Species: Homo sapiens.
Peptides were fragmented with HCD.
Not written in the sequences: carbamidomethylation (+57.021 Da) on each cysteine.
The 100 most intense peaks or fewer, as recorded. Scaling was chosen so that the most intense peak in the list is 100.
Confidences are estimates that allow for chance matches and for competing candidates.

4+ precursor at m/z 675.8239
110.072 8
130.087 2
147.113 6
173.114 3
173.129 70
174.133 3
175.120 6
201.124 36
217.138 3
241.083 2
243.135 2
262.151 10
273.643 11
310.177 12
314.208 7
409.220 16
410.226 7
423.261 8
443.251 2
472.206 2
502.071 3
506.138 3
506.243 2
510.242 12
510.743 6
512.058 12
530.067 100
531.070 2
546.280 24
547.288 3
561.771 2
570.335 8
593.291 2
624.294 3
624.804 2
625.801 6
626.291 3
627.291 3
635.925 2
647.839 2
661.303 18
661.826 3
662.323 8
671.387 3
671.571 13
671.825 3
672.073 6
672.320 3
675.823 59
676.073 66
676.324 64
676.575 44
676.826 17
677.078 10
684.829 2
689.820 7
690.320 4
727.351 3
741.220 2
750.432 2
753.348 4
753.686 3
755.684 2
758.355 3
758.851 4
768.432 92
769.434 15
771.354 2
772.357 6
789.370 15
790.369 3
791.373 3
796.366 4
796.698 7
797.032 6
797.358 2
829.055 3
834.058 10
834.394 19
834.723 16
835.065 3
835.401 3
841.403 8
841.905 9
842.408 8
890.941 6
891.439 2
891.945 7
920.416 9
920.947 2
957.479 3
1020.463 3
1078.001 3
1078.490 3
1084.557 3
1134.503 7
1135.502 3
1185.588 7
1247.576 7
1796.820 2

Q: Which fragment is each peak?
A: 175.120 (y1), 262.151 (y2), 409.220 (y3), 546.280 (y4), 273.643 (y4++), 661.303 (y5), 789.370 (y6), 920.416 (y7), 510.242 (y8++), 1134.503 (y9), 1247.576 (y10), 624.294 (y10++), 689.820 (y11++), 758.355 (y12++), 753.348 (y18+++), 796.366 (y19+++), 834.058 (y20+++), 201.124 (b2), 314.208 (b3), 443.251 (b4), 672.320 (b6), 1084.557 (b9), 1185.588 (b10), 593.291 (b10++), 661.826 (b11++), 727.351 (b12++), 841.403 (b14++), 890.941 (b15++), 1078.001 (b18++), 771.354 (y6-H2O), 173.129 (a2), 671.571 (precursor-NH3++++), 675.823 (precursor++++), 243.135 (int(LE)), 472.206 (int(LEND)), 110.072 (immonium H), 174.133 (a2 isotope), 410.226 (y3 isotope), 510.743 (y8++ isotope), 547.288 (y4 isotope), 671.825 (precursor-NH3++++ isotope), 672.073 (precursor-NH3++++ 2nd isotope), 676.073 (precursor++++ isotope), 676.324 (precursor++++ 2nd isotope), 676.575 (precursor++++ 3rd isotope), 690.320 (y11++ isotope), 753.686 (y18+++ isotope), 758.851 (y12++ isotope), 790.369 (y6 isotope), 791.373 (y6 2nd isotope), 796.698 (y19+++ isotope), 797.032 (y19+++ 2nd isotope), 834.394 (y20+++ isotope), 834.723 (y20+++ 2nd isotope), 835.065 (y20+++ 3rd isotope), 841.905 (b14++ isotope), 842.408 (b14++ 2nd isotope), 891.439 (b15++ isotope), 1135.502 (y9 isotope)

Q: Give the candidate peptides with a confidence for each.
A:
1. SLLENDRQQTHMLDVMQDHFSR (99%)

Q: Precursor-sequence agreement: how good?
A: The mass error is +4.5 ppm, as the calculated m/z is 675.8209.

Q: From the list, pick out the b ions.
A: b2, b3, b4, b6, b9, b10, b11, b12, b14, b15 and b18.

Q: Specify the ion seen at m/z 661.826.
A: The annotation at m/z 661.826 is b11++, which stands for the first 11 residues (SLLENDRQQTH), charge 2+.

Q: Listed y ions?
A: y1, y2, y3, y4, y5, y6, y7, y8, y9, y10, y11, y12, y18, y19 and y20.